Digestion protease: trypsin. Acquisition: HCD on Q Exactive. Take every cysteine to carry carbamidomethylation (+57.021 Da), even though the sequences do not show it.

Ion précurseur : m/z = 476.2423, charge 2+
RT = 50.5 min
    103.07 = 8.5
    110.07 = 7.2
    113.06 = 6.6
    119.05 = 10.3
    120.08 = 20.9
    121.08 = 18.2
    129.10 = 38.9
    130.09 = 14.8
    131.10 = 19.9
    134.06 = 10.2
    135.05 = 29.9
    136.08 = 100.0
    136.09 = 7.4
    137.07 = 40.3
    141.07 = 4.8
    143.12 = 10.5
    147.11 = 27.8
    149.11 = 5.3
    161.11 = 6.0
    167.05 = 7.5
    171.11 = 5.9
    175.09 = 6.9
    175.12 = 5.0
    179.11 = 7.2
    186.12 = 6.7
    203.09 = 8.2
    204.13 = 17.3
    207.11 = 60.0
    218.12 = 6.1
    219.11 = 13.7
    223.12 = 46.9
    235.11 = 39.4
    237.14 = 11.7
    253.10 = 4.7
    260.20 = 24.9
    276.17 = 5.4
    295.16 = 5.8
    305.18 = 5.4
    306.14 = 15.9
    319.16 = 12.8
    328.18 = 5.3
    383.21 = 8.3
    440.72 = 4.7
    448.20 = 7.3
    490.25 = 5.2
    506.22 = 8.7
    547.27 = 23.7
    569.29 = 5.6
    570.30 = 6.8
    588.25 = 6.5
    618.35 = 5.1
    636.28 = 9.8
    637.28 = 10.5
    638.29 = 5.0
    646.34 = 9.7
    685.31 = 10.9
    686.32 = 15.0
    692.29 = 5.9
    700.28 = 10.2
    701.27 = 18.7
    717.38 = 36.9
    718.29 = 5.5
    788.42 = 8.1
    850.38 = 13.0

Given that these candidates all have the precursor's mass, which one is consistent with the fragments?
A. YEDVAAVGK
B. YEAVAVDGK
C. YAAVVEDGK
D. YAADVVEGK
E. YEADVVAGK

C: YAAVVEDGK.

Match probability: 99%
Marked peaks: 129.10 = y1-H2O, 130.09 = y1-NH3, 136.08 = immonium Y, 147.11 = y1, 186.12 = y2-H2O, 204.13 = y2, 207.11 = a2, 235.11 = b2, 306.14 = b3, 319.16 = y3, 448.20 = y4, 547.27 = y5, 646.34 = y6, 717.38 = y7, 788.42 = y8